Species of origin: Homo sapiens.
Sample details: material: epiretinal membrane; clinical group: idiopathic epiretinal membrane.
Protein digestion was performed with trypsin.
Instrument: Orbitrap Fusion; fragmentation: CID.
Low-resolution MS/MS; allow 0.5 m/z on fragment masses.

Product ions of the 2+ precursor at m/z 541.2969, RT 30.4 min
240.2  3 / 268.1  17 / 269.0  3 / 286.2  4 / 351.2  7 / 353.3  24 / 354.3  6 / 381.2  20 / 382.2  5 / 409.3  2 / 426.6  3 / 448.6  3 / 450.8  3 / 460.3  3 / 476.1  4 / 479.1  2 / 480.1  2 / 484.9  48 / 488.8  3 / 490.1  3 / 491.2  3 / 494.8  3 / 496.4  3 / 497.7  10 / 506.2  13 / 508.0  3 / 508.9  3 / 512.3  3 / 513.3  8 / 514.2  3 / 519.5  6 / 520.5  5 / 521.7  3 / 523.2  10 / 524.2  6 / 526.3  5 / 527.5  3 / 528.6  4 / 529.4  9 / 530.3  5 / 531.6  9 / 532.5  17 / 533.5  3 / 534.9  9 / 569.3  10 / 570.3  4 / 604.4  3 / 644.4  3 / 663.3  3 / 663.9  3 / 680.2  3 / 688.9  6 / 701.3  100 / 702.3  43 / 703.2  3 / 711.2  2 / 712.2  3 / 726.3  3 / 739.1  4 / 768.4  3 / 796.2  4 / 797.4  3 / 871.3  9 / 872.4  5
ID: IPGLPGAPGM(+15.99)R
P(correct): 0.75
Also possible: IPGLP(+15.99)GAPGMR, probability 0.20
Species: Homo sapiens
Explained peaks under the best match:
476.1: y4+
701.3: y7+ +PGA
871.3: y9+ +GL
484.9: y10++ +P
268.1: b3+ +IPG
381.2: b4+ +L
460.3: b5-H2O+
240.2: a3+
353.3: a4+
532.5: parent-H2O++
382.2: b4+ 13C
702.3: y7+ 13C
872.4: y9+ 13C